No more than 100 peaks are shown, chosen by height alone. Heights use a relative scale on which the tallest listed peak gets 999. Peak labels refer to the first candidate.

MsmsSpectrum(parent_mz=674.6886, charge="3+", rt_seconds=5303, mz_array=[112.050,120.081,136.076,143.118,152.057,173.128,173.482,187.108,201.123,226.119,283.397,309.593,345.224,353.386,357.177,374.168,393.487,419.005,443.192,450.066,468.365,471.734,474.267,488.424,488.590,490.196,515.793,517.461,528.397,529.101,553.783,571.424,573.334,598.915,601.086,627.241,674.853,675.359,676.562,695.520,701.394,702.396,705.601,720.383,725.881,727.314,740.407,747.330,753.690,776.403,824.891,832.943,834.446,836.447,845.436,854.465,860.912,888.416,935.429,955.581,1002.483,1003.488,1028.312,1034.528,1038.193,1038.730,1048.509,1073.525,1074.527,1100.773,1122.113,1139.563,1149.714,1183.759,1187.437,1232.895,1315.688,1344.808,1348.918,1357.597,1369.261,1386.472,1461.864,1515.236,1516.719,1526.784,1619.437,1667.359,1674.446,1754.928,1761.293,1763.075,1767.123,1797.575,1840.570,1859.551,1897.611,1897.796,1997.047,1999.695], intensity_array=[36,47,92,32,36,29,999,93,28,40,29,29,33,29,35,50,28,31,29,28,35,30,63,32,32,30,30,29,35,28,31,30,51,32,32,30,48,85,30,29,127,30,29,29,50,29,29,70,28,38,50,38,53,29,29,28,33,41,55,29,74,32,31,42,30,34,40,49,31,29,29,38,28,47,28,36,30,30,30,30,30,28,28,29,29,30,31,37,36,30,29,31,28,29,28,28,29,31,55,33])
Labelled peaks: 187.108 a2, 345.224 y3, 474.267 y4, 573.334 y5, 701.394 y7, 702.396 y7 isotope, 836.447 b8, 1002.483 y10, 1003.488 y10 isotope, 1073.525 y11, 1074.527 y11 isotope
Ranked matches:
1. DVSPQPVILAGDEGAVEVAR	90%
Molecular formula: C87H144N24O31 | Precursor mass error: +0.5 ppm | Backbone bonds with an ion: 7 of 19 | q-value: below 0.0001 | Protein match: 1-deoxy-D-xylulose-5-phosphate reductoisomerase (CHLRE_12g546050v5, A0A2K3D6J2) | Residues: 125-144 | Organism: Chlamydomonas reinhardtii

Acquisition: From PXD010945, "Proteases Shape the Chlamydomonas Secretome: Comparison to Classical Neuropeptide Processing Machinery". The sample analysed here came from Chlamydomonas reinhardtii. Digestion of the proteins employed trypsin. Which instrument and fragmentation? Orbitrap Fusion and HCD.